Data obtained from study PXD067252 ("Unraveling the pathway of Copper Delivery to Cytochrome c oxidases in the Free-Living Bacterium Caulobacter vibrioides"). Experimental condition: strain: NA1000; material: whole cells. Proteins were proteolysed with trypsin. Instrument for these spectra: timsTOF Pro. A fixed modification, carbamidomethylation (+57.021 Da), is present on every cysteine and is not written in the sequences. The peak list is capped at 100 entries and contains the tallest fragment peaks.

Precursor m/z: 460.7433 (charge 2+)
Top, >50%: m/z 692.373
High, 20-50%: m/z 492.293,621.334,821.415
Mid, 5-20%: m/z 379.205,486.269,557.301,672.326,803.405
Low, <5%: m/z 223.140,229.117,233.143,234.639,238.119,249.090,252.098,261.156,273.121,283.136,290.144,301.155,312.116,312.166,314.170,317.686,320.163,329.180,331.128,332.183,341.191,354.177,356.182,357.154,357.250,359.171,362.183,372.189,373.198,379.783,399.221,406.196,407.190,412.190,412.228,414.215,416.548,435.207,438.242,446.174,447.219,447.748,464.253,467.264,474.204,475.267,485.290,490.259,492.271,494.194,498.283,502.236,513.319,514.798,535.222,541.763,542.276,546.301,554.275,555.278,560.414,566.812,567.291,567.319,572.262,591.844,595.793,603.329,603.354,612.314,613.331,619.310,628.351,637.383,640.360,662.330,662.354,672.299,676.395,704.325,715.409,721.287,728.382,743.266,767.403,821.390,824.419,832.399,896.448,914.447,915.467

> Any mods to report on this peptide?
None to report.

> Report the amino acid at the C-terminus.
R = arginine.

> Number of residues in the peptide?
Residues: 8.

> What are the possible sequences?
VEAELFGR
Certainty: very high, 99%
Close rivals: -

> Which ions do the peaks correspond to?
229.12: b2, 261.16: int LF, 314.17: int AEL, 362.18: y3-NH3, 379.21: y3, 475.27: y4-NH3, 492.29: y4, 542.28: b5, 603.33: y5-H2O, 621.33: y5, 692.37: y6, 803.41: y7-H2O, 821.42: y7